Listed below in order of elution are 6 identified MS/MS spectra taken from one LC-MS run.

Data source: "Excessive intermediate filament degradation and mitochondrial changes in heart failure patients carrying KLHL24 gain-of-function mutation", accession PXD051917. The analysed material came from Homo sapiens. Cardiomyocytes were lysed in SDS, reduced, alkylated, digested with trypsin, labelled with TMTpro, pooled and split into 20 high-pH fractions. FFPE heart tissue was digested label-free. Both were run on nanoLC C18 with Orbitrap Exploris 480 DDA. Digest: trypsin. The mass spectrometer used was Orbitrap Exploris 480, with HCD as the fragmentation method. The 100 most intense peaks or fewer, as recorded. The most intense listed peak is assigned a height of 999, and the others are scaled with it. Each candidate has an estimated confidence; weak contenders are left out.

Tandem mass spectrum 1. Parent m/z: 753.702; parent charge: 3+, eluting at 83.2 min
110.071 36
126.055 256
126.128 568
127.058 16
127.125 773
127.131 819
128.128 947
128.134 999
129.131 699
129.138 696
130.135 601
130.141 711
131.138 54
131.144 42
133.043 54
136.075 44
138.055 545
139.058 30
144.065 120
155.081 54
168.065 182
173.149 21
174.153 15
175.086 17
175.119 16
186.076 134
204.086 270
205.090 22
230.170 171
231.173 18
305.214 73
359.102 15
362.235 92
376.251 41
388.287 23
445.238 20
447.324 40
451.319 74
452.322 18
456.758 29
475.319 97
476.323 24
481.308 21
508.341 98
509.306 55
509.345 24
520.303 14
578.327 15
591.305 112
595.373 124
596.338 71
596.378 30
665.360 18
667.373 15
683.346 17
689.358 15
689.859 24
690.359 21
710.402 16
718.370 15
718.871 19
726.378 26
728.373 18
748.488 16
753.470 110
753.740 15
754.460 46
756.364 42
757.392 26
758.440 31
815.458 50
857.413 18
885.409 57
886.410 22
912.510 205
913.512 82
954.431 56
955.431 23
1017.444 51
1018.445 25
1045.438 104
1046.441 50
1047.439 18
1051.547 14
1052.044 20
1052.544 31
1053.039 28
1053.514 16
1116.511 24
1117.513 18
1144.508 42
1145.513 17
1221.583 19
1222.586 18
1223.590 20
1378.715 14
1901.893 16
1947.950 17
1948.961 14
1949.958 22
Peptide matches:
1. [TMTpro]-GFSC[Carbamidomethyl]EC[Carbamidomethyl]VPGYSGK[TMTpro], carrying O-linked sugar of composition HexNAc1 (+203.079 Da) at an undetermined site | 90%
Peak assignments: 126.13 reporter ion, 127.13 reporter ion, 127.13 reporter ion, 128.13 reporter ion, 128.13 reporter ion, 129.13 reporter ion, 129.14 reporter ion, 130.14 reporter ion, 130.14 reporter ion, 131.14 reporter ion, 131.14 reporter ion, 133.04 imm(C(cam)), 136.08 imm(Y), 138.06 ox HexNAc fragment, 139.06 ox HexNAc fragment iso1, 144.07 ox HexNAc fragment, 155.08 int. PG, 168.07 ox HexNAc-2H2O, 186.08 ox HexNAc-H2O, 204.09 ox HexNAc, 205.09 ox HexNAc iso1, 305.21 whole tag, 362.24 b1, 451.32 y1, 452.32 y1 iso1, 456.76 y6^2, 481.31 a2, 508.34 y2, 509.31 b2, 509.35 y2 iso1, 578.33 b3-18, 595.37 y3, 596.34 b3, 596.38 y3 iso1, 728.37 a4, 756.36 b4, 758.44 y4, 815.46 y5, 857.41 a5, 885.41 b5, 886.41 b5 iso1, 912.51 y6, 913.51 y6 iso1, 1017.44 a6, 1018.45 a6 iso1, 1045.44 b6, 1046.44 b6 iso1, 1047.44 b6 iso2, 1116.51 a7, 1117.51 a7 iso1, 1144.51 b7, 1145.51 b7 iso1

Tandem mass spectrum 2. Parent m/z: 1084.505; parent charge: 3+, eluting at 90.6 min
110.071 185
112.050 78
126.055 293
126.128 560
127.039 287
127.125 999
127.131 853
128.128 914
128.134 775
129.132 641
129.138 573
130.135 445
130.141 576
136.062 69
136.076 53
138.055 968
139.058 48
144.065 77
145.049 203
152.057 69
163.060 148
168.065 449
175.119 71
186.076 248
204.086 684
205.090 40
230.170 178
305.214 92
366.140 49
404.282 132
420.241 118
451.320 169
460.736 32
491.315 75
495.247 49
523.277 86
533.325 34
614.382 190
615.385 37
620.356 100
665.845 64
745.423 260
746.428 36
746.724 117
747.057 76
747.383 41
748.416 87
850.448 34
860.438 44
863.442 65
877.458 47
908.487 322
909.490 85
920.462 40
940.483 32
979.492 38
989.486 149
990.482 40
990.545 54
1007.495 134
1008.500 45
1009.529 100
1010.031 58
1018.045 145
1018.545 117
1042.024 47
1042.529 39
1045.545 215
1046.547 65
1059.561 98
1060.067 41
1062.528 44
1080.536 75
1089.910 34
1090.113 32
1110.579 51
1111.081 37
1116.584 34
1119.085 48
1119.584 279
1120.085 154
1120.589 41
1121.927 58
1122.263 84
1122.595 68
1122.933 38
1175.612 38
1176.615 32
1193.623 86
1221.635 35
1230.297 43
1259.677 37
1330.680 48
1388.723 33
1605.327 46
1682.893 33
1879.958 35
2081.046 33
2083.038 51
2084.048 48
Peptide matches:
1. [TMTpro]-DLN[Glycan:HexNAc2Hex5]ETIHYMYK[TMTpro] | 90%
Modified residues: a TMTpro tag on the N-terminus, an N-glycan of composition HexNAc2Hex5 on N3 and a TMTpro tag on K11
Peak assignments: 110.07 imm(H), 126.13 reporter ion, 127.13 reporter ion, 127.13 reporter ion, 128.13 reporter ion, 128.13 reporter ion, 129.13 reporter ion, 129.14 reporter ion, 130.14 reporter ion, 130.14 reporter ion, 136.08 imm(Y), 138.06 ox HexNAc fragment, 139.06 ox HexNAc fragment iso1, 144.07 ox HexNAc fragment, 168.07 ox HexNAc-2H2O, 186.08 ox HexNAc-H2O, 204.09 ox HexNAc, 205.09 ox HexNAc iso1, 305.21 whole tag, 366.14 ox HexHexNAc, 420.24 b1, 451.32 y1, 523.28 y5^2, 533.33 b2, 614.38 y2, 615.39 y2 iso1, 745.42 y3, 746.43 y3 iso1, 746.72 Y1^3, 747.06 Y1^3 iso1, 860.44 b5-17, 877.46 b5, 908.49 y4, 909.49 y4 iso1, 990.55 b6, 1018.05 Y0^2, 1018.55 Y0^2 iso1, 1045.55 y5, 1046.55 y5 iso1, 1110.58 b7-17, 1119.58 Y1^2, 1120.09 Y1^2 iso1, 1120.59 Y1^2 iso2, 1259.68 y7, 1388.72 y8

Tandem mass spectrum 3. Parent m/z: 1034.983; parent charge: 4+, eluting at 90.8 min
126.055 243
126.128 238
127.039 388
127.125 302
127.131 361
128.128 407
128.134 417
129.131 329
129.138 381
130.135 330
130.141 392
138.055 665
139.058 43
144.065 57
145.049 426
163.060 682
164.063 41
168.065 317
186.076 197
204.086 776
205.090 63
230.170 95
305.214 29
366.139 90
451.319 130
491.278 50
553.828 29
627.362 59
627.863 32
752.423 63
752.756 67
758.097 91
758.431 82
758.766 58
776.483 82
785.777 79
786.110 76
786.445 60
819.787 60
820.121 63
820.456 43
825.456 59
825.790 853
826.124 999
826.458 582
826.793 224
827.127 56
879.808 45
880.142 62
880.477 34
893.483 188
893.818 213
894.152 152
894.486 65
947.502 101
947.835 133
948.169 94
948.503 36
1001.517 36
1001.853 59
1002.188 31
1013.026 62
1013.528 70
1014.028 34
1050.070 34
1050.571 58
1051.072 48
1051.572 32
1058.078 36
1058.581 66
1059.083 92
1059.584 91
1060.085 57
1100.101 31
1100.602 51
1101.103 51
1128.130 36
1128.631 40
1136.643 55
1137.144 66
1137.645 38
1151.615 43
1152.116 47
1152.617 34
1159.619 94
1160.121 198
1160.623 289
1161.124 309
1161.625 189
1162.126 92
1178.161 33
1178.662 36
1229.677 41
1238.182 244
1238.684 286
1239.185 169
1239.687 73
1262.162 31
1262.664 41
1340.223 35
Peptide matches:
1. [TMTpro]-GELN[Glycan:HexNAc2Hex9]TSIFSSRPIDK[TMTpro] | 90%
Modified residues: a TMTpro tag on the N-terminus, an N-glycan of composition HexNAc2Hex9 on N4 and a TMTpro tag on K15
Peak assignments: 126.13 reporter ion, 127.13 reporter ion, 127.13 reporter ion, 128.13 reporter ion, 128.13 reporter ion, 129.13 reporter ion, 129.14 reporter ion, 130.14 reporter ion, 130.14 reporter ion, 138.06 ox HexNAc fragment, 139.06 ox HexNAc fragment iso1, 144.07 ox HexNAc fragment, 168.07 ox HexNAc-2H2O, 186.08 ox HexNAc-H2O, 204.09 ox HexNAc, 205.09 ox HexNAc iso1, 305.21 whole tag, 366.14 ox HexHexNAc, 451.32 y1, 491.28 b2, 553.83 y7^2, 627.36 y8^2, 627.86 y8^2 iso1, 758.10 Y0^3, 758.43 Y0^3 iso1, 758.77 Y0^3 iso2, 776.48 y4, 825.79 Y1^3, 826.12 Y1^3 iso1, 826.46 Y1^3 iso2, 826.79 Y1^3 iso3, 893.48 Y2^3, 893.82 Y2^3 iso1, 894.15 Y2^3 iso2, 894.49 Y2^3 iso3, 1001.52 Y4^3, 1001.85 Y4^3 iso1, 1002.19 Y4^3 iso2, 1136.64 Y0^2, 1137.14 Y0^2 iso1, 1137.65 Y0^2 iso2, 1238.18 Y1^2, 1238.68 Y1^2 iso1, 1239.19 Y1^2 iso2, 1239.69 Y1^2 iso3

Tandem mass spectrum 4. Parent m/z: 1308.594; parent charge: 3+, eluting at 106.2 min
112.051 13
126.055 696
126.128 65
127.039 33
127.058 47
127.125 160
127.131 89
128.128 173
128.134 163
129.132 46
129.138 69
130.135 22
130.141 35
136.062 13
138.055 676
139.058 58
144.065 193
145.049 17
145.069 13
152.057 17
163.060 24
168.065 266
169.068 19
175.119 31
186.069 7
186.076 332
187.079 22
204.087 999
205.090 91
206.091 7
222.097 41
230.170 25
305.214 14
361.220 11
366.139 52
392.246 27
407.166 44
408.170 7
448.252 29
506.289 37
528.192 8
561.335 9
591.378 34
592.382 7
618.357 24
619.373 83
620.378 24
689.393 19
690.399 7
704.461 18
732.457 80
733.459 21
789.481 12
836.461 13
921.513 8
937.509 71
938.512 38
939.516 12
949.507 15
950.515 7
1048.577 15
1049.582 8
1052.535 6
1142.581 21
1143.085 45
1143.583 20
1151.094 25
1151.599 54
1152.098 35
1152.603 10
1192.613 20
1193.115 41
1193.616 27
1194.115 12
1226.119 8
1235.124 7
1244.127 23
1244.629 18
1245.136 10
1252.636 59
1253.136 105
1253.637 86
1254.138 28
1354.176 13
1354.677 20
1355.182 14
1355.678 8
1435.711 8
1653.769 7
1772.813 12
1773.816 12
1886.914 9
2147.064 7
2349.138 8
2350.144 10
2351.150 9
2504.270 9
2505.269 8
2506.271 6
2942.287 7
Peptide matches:
1. [TMTpro]-SNLIGC[Carbamidomethyl]VSN[Glycan:HexNAc4Hex5]DTFAGLSSVR | 90%
Modified residues: a TMTpro tag on the N-terminus, carbamidomethylation on C6 and an N-glycan of composition HexNAc4Hex5 on N9
Peak assignments: 126.13 reporter ion, 127.13 reporter ion, 127.13 reporter ion, 128.13 reporter ion, 128.13 reporter ion, 129.13 reporter ion, 129.14 reporter ion, 130.14 reporter ion, 130.14 reporter ion, 138.06 ox HexNAc fragment, 139.06 ox HexNAc fragment iso1, 144.07 ox HexNAc fragment, 145.07 ox HexNAc fragment iso1, 168.07 ox HexNAc-2H2O, 169.07 ox HexNAc-2H2O iso1, 175.12 y1, 186.08 ox HexNAc-H2O, 187.08 ox HexNAc-H2O iso1, 204.09 ox HexNAc, 205.09 ox HexNAc iso1, 206.09 ox HexNAc iso2, 305.21 whole tag, 361.22 y3, 366.14 ox HexHexNAc, 392.25 b1, 448.25 y4, 506.29 b2, 591.38 a3, 592.38 a3 iso1, 618.36 y6, 619.37 b3, 620.38 b3 iso1, 689.39 y7, 690.40 y7 iso1, 704.46 a4, 732.46 b4, 733.46 b4 iso1, 789.48 b5, 836.46 y8, 921.51 a6, 937.51 y9, 938.51 y9 iso1, 939.52 y9 iso2, 949.51 b6, 950.52 b6 iso1, 1048.58 b7, 1049.58 b7 iso1, 1151.09 Y0^2, 1151.60 Y0^2 iso1, 1152.10 Y0^2 iso2, 1152.60 Y0^2 iso3, 1252.64 Y1^2, 1253.14 Y1^2 iso1, 1253.64 Y1^2 iso2, 1254.14 Y1^2 iso3, 1354.18 Y2^2, 1354.68 Y2^2 iso1, 1355.18 Y2^2 iso2, 1355.68 Y2^2 iso3

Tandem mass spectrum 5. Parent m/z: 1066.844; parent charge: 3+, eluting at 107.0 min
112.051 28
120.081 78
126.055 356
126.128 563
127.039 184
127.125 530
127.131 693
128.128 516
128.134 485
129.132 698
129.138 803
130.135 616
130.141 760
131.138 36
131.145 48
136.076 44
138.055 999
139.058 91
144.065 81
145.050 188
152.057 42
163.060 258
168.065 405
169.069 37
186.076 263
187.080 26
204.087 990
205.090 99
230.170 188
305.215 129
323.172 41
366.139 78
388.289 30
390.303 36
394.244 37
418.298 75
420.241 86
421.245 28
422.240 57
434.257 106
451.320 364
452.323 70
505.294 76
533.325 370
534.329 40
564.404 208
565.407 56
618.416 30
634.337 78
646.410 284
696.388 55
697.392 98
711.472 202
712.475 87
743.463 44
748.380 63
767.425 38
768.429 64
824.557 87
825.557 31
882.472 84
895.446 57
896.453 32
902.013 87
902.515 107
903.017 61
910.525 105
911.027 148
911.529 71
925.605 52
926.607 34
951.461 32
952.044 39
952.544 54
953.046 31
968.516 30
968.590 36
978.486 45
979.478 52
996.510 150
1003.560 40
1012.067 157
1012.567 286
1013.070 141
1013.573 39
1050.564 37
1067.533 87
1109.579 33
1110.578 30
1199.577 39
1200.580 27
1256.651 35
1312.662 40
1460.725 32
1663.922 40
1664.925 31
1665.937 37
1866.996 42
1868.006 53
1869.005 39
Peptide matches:
1. [TMTpro]-EAEN[Glycan:HexNAc2Hex6]FTLFIK[TMTpro] | 90%
Modified residues: a TMTpro tag on the N-terminus, an N-glycan of composition HexNAc2Hex6 on N4 and a TMTpro tag on K10
Peak assignments: 120.08 imm(F), 126.13 reporter ion, 127.13 reporter ion, 127.13 reporter ion, 128.13 reporter ion, 128.13 reporter ion, 129.13 reporter ion, 129.14 reporter ion, 130.14 reporter ion, 130.14 reporter ion, 131.14 reporter ion, 131.15 reporter ion, 138.06 ox HexNAc fragment, 139.06 ox HexNAc fragment iso1, 144.07 ox HexNAc fragment, 168.07 ox HexNAc-2H2O, 169.07 ox HexNAc-2H2O iso1, 186.08 ox HexNAc-H2O, 187.08 ox HexNAc-H2O iso1, 204.09 ox HexNAc, 205.09 ox HexNAc iso1, 305.22 whole tag, 366.14 ox HexHexNAc, 434.26 b1, 451.32 y1, 452.32 y1 iso1, 505.29 b2, 564.40 y2, 565.41 y2 iso1, 634.34 b3, 711.47 y3, 712.48 y3 iso1, 748.38 b4, 824.56 y4, 825.56 y4 iso1, 895.45 b5, 896.45 b5 iso1, 910.53 Y0^2, 911.03 Y0^2 iso1, 911.53 Y0^2 iso2, 925.61 y5, 926.61 y5 iso1, 978.49 b6-18, 979.48 b6-17, 1012.07 Y1^2, 1012.57 Y1^2 iso1, 1013.07 Y1^2 iso2, 1013.57 Y1^2 iso3, 1109.58 b7, 1110.58 b7 iso1, 1256.65 b8

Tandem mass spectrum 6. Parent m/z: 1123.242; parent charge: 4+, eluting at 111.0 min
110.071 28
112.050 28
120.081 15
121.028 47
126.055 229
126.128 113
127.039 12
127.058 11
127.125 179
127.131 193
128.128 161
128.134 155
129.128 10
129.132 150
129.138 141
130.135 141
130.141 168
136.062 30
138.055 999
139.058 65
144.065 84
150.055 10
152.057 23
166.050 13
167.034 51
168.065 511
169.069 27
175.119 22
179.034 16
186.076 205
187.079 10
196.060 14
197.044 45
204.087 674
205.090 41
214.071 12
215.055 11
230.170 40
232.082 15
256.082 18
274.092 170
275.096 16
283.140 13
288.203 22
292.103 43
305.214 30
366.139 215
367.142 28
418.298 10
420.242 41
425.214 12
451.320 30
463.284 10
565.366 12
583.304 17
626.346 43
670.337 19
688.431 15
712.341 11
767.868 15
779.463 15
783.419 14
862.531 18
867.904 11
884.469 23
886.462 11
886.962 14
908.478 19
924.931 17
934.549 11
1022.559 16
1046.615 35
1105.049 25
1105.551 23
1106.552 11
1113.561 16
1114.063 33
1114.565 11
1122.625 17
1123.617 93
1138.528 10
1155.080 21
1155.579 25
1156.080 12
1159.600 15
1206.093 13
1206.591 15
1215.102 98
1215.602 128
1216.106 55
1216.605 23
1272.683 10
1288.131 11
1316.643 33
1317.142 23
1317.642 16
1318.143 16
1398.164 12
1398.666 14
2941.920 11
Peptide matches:
1. [TMTpro]-DYSLTFGAIN[Glycan:HexNAc5Hex5Fuc1NeuAc1]QTWSYR isolated at M+1 | 90%
Modified residues: a TMTpro tag on the N-terminus and an N-glycan of composition HexNAc5Hex5Fuc1NeuAc1 on N10
Peak assignments: 120.08 imm(F), 126.13 reporter ion, 127.13 reporter ion, 127.13 reporter ion, 128.13 reporter ion, 128.13 reporter ion, 129.13 reporter ion, 129.13 reporter ion, 129.14 reporter ion, 130.14 reporter ion, 130.14 reporter ion, 138.06 ox HexNAc fragment, 139.06 ox HexNAc fragment iso1, 144.07 ox HexNAc fragment, 168.07 ox HexNAc-2H2O, 169.07 ox HexNAc-2H2O iso1, 175.12 y1, 186.08 ox HexNAc-H2O, 187.08 ox HexNAc-H2O iso1, 204.09 ox HexNAc, 205.09 ox HexNAc iso1, 274.09 ox NeuAc-H2O, 275.10 ox NeuAc-H2O iso1, 292.10 ox NeuAc, 305.21 whole tag, 366.14 ox HexHexNAc, 367.14 ox HexHexNAc iso1, 420.24 b1, 425.21 y3, 583.30 b2, 670.34 b3, 712.34 y5, 783.42 b4, 884.47 b5, 1113.56 Y0^2, 1114.06 Y0^2 iso1, 1114.57 Y0^2 iso2, 1159.60 b8, 1215.10 Y1^2, 1215.60 Y1^2 iso1, 1216.11 Y1^2 iso2, 1216.61 Y1^2 iso3, 1272.68 b9, 1288.13 Y1+Fuc^2, 1316.64 Y2^2, 1317.14 Y2^2 iso1, 1317.64 Y2^2 iso2, 1318.14 Y2^2 iso3